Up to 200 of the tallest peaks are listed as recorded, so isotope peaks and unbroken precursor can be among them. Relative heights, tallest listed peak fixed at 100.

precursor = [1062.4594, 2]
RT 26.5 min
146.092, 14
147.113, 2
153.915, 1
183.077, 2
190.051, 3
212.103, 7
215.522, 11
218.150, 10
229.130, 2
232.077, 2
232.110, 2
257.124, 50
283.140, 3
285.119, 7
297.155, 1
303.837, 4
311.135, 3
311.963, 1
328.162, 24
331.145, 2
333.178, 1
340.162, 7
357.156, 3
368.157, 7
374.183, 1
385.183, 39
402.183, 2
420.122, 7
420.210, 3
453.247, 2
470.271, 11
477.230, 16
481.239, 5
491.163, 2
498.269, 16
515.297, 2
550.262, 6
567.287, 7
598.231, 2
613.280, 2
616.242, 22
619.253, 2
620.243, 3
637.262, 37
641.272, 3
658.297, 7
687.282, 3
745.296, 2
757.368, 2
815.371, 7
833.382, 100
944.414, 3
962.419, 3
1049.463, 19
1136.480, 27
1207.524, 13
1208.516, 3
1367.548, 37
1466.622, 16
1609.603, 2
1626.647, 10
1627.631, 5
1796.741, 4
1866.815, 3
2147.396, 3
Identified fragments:
147.113  y1+
218.150  y2+
333.178  y3+
420.210  y4+
477.230  y5+
637.262  y6+
833.382  y8+
962.419  y9+
1049.463  y10+
1136.480  y11+
1207.524  y12+
1367.548  y13+
1466.622  y14+
1626.647  y15+
1796.741  y17+
257.124  b2+
328.162  b3+
385.183  b4+
498.269  b5+
658.297  b6+
757.368  b7+
619.253  y6-H2O+
620.243  y6-NH3+
815.371  y8-H2O+
944.414  y9-H2O+
311.135  b3-NH3+
368.157  b4-NH3+
481.239  b5-NH3+
641.272  b6-NH3+
229.130  a2+
470.271  a5+
331.145  int GLC(+57.02)
357.156  int PVC(+57.02)
402.183  int AGLC(+57.02)
616.242  int PVC(+57.02)GSD
Best hit: (+57.02)-AQAGLC(+57.02)VC(+57.02)ASSEPVC(+57.02)GSDAK 0.70

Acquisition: Sample organism: Mus musculus. Sample details: strain: C57BL/6; material: knee joint cartilage; health: osteoarthritis (anterior cruciate ligament transection). enzyme=trypsin. These spectra were measured on Q Exactive HF.